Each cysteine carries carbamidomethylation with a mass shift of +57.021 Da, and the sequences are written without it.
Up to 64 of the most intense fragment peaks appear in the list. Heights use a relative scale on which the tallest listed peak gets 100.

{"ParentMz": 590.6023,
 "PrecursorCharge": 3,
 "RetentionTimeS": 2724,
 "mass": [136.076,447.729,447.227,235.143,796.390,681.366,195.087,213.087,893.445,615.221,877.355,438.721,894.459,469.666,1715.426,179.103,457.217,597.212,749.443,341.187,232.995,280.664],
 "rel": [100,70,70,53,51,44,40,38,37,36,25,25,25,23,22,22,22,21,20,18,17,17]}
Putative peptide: YVGHSMSDPDSQYRK
Assignment confidence: 0.90
Molecular formula: C75H112N22O26S
Theoretical neutral mass: 1768.7839 Da
Mass error: +0.7 ppm
Explained intensity: 71%
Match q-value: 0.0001
Precursor neutral mass: 1768.785 Da
Fragment annotation: Imm-Y (136.08), internal GH (195.09), internal DP (213.09), a2 (235.14), y5 2+ (341.19), y7 2+ (447.23), y7 2+ 13C (447.73), b4 (457.22), y5 (681.37), y6 (796.39), b8 (877.36), y7 (893.45)

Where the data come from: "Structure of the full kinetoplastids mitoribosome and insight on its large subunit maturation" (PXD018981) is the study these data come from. The study's record names Leishmania tarentolae and Trypanosoma cruzi cruzi. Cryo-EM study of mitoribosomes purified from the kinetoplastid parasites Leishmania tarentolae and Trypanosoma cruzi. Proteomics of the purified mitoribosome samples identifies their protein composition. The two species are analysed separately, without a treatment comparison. Enzyme used for proteolysis: trypsin. Data acquired on Q Exactive.